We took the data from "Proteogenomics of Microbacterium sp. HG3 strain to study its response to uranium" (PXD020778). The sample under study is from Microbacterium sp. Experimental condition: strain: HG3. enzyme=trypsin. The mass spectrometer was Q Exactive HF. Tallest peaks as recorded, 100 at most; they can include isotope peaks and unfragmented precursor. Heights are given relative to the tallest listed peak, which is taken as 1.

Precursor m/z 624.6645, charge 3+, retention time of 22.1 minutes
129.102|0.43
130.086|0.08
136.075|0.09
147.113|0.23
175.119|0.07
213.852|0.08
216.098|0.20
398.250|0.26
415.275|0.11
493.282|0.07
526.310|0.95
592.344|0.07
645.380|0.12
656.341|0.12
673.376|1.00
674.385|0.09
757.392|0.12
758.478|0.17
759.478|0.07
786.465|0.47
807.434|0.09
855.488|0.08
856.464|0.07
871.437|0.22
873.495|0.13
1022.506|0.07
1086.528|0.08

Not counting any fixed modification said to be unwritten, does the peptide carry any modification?
Yes. Modification(s): oxidation on M12.

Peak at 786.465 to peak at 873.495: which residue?
Observed difference: 87.030. Matching residue: serine (S). Residue mass: 87.032.

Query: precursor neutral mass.
Applying (m/z − 1.00728) × 3 yields 1870.972 Da.

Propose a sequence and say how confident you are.
RIQQFLSQNTYM(ox)AKK [0.99]

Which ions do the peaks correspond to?
m/z 147.11: y1
m/z 493.28: y4
m/z 656.34: y5
m/z 757.39: y6
m/z 871.44: y7
m/z 1086.53: y9
m/z 398.25: b3
m/z 526.31: b4
m/z 673.38: b5
m/z 786.47: b6
m/z 873.50: b7
m/z 129.10: y1-H2O
m/z 130.09: y1-NH3
m/z 592.34: y5-CH4SO
m/z 807.43: y7-CH4SO
m/z 855.49: b7-H2O
m/z 856.46: b7-NH3
m/z 645.38: a5
m/z 216.10: int(SQ)
m/z 136.08: imm. Y
m/z 674.39: b5 M+1

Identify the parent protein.
ATP synthase subunit beta (atpD, A0A4Y3QHD2, Microbacterium testaceum), residues 413 to 427 (not unique: other genes encoding it, 1).

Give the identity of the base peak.
You are looking at b5 at m/z 673.376, which corresponds to the first 5 residues (RIQQF), charge 1+.

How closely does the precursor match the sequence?
Expected m/z 624.6647; deviation -0.4 ppm.

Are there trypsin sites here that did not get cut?
The missed-cleavage count is 2, with no cut after R1 and K14.